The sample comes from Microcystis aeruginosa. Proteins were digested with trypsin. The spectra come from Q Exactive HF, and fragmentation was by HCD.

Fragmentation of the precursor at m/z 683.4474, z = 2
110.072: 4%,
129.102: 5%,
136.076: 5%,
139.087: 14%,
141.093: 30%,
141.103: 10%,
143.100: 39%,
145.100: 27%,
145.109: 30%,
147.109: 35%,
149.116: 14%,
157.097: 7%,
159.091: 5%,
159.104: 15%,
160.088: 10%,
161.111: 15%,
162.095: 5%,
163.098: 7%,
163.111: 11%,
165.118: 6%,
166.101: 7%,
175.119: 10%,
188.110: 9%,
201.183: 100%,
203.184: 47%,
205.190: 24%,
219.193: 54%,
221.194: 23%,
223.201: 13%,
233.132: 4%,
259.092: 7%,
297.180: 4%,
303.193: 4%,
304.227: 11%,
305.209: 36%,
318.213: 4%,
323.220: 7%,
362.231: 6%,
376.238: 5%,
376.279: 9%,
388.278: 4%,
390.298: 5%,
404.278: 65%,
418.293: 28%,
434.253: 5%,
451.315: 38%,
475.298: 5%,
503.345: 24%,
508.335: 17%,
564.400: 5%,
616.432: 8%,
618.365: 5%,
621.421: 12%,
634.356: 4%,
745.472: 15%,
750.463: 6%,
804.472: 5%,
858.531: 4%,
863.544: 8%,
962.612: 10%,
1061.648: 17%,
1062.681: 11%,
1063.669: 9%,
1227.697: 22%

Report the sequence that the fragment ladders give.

The neutral mass calculated from the precursor m/z 683.4474 and charge 2+ is 1364.880 Da.

y series, reading in from the C-terminus, initial value water plus a proton (19.018):
y1 451.315: +432.297 = K(+304.21)
y2 508.335: +57.020 = G
y3 621.421: +113.086 = L/I
y4 750.463: +129.042 = E
y5 863.544: +113.081 = L/I
y6 962.612: +99.068 = V
Whole peptide (MH+) minus the last y ion: 403.28 = V with the terminal +304.21

b series (read from the N-terminus; start 1.007, a proton):
b1 404.278: +403.271 = V with the terminal +304.21
b2 503.345: +99.067 = V
b3 616.432: +113.087 = L/I
b4 745.472: +129.040 = E
From the last b ion up to MH+ less water: 602.40 = an unread stretch

[iTRAQ8plex]-VVLEIGK[iTRAQ8plex] matches; calculated mass 1364.885 Da. The mass differences alone cannot distinguish L from I.

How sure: 99%
Annotated peaks: 451.32 [y1], 508.34 [y2], 621.42 [y3], 750.46 [y4], 863.54 [y5], 962.61 [y6], 404.28 [b1], 503.35 [b2], 616.43 [b3], 745.47 [b4], 376.28 [a1], 305.21 [intact tag]